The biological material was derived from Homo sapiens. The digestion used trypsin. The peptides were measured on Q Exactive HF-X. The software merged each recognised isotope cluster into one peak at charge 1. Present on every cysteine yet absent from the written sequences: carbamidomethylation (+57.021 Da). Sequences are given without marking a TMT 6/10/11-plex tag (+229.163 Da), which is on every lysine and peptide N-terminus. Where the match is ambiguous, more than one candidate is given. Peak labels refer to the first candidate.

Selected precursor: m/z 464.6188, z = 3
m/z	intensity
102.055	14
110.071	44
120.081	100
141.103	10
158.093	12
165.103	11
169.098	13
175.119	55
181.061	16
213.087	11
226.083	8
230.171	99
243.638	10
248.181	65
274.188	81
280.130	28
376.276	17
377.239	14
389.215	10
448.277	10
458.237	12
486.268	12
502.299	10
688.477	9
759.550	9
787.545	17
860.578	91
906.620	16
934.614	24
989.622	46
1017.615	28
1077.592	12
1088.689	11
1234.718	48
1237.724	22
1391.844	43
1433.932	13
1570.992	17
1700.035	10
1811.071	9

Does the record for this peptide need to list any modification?
No modification to report.

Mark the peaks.
- y1+ +R, 175.119
- y4+ +PGE, 458.237
- b2+ +TK, 688.477
- b3+ +V, 787.545
- b4+ +F, 934.614
- b6+ +PG, 1088.689
- y1-NH3+, 158.093
- a3+, 759.550
- a4+, 906.620
- precursor+, 1391.844
- imm. E, 102.055
- imm. F, 120.081
- tag ion, 230.171

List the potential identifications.
TKVFPGER - 99%

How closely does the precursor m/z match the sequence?
The theoretical m/z is 464.6186, which gives an error of +0.5 ppm.